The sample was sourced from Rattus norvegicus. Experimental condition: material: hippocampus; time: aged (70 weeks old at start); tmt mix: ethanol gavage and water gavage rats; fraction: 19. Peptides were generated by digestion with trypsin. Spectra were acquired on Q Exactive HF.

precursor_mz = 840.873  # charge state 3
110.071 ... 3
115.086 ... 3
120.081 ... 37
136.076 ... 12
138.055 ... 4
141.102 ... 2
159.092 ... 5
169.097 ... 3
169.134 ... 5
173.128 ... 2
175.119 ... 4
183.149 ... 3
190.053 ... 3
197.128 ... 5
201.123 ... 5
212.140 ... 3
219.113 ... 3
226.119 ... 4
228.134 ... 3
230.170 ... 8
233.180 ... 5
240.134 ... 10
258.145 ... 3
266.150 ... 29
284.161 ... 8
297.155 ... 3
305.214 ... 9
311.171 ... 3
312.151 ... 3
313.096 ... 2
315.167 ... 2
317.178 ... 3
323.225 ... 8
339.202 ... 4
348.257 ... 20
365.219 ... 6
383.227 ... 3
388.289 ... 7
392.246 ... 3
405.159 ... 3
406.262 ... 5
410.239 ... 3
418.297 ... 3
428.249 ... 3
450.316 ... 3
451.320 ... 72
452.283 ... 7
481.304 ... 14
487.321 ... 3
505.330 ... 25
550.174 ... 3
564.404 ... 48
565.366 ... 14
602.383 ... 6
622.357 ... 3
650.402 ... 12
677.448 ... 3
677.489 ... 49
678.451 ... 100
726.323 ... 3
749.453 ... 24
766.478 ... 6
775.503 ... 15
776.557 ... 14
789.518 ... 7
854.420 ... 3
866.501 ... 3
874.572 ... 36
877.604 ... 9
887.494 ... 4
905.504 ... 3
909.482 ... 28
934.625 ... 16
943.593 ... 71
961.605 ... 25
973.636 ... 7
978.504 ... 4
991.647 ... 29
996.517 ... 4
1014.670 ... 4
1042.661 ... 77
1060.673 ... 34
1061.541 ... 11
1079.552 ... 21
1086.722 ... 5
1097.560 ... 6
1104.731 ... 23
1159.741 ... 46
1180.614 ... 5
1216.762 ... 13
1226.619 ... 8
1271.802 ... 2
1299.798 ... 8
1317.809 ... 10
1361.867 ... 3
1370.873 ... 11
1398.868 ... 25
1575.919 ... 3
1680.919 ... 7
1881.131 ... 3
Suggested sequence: (+304.21)-FLLPVSVVGTVIGGTVLLK(+304.21)
Reliability: near certain
Other candidates: none in contention
Modifications: a TMTpro tag on the N-terminus and a TMTpro tag on K19
Chemical formula: C108[13C]14H208N22[15N]4O29
Share of listed intensity explained: 70%
Bond coverage: 18 of 18
Observed mass: 2519.597 Da
Residues the ladder does not order: none
Fragment matches:
120.081,imm F
169.134,int. PV-CO
173.128,int. TV-CO
197.128,int. PV
201.123,int. TV
228.134,int. IGG
240.134,int. VGT-H2O
258.145,int. VGT
266.150,int. PVS-H2O
284.161,int. PVS
305.214,cleaved tag
315.167,int. GGTV
383.227,int. PVSV
451.320,y1
452.283,b1
487.321,y7-H2O^2
564.404,y2
565.366,b2
677.489,y3
678.451,b3
775.503,b4
776.557,y4
874.572,b5
877.604,y5
934.625,y6
943.593,b6-H2O
961.605,b6
973.636,y7-H2O
991.647,y7
1042.661,b7-H2O
1060.673,b7
1086.722,y8-H2O
1104.731,y8
1159.741,b8
1216.762,b9
1299.798,b10-H2O
1317.809,b10
1361.867,y11
1398.868,b11-H2O